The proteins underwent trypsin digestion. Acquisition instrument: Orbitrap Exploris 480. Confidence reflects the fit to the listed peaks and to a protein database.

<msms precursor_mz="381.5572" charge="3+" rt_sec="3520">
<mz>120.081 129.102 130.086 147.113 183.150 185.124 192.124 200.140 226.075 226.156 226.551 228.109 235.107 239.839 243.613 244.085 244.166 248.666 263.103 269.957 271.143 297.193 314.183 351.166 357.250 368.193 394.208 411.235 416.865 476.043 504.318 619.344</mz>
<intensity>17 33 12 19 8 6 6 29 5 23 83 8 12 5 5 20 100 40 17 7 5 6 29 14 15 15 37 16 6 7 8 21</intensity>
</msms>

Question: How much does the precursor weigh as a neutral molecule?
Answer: Computed: 1141.650 Da. Method: (m/z − 1.00728) × 3.

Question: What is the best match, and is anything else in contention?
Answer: AKNPLDFLPK
Match confidence: 0.99

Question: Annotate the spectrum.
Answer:
imm F: 120.081
y1-H2O: 129.102
y1-NH3: 130.086
y1: 147.113
b2: 200.140
y2-H2O: 226.156
int(DF-CO): 235.107
y2: 244.166
int(DF): 263.103
b3: 314.183
y3: 357.250
b4-NH3: 394.208
b4: 411.235
y4: 504.318
y5: 619.344

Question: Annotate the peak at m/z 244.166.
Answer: Assignment for m/z 244.166: y2, i.e. the last 2 residues (PK), charge 1+.